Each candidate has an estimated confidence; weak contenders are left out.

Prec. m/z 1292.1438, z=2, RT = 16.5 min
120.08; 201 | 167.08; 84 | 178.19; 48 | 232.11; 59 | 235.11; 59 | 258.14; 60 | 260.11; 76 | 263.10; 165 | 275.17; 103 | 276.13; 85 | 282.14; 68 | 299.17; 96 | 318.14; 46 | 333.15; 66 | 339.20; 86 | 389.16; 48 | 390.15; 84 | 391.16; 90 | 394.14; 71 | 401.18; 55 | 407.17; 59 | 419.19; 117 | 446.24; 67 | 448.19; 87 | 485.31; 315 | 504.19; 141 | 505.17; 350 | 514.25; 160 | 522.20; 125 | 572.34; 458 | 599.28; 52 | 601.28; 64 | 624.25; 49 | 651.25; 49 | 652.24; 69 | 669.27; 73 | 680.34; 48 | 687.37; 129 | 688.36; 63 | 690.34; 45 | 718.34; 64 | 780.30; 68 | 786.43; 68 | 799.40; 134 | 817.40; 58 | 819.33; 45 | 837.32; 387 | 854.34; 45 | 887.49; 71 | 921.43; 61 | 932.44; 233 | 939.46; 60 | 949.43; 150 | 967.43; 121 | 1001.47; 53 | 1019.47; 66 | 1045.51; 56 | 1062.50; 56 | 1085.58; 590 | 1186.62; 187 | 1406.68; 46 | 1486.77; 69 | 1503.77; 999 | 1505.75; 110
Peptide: QMFDFQGLIPGYTPTTVDSPLQK - high
Mass error: +0.1 ppm; Share of listed intensity explained: 80%; Cleavages seen: 15 of 22; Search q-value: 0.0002; Residues whose order the peaks leave open: Q1-M2, Q6-G7, P10-Y12, P14-T15, P20-L21, Q22-K23
Annotation:
imm. F 120.08
a2 232.11
internal-FD-CO 235.11
y2-NH3 258.14
b2 260.11
internal-FD 263.10
y2 275.17
internal-FQ 276.13
internal-QGL 299.17
internal-PGY 318.14
internal-FQG 333.15
internal-PLQ 339.20
b3-H2O 389.16
b3-NH3 390.15
internal-DFQ 391.16
internal-MFD 394.14
b3 407.17
internal-PGYT 419.19
internal-FQGL 446.24
y4 485.31
b4-H2O 504.19
b4-NH3 505.17
internal-PTTVD 514.25
b4 522.20
y5 572.34
internal-PTTVDS 601.28
b5-H2O 651.25
b5-NH3 652.24
b5 669.27
y6 687.37
b6-NH3 780.30
y7 786.43
b7-NH3 837.32
b7 854.34
y8 887.49
b8-H2O 949.43
b8 967.43
b9-H2O 1062.50
y10 1085.58
y11 1186.62
y14-NH3 1486.77
y14 1503.77

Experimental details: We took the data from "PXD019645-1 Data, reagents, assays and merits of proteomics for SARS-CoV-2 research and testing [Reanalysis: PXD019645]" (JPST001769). The protease used was trypsin. For these measurements the instrument was Orbitrap Fusion Lumos.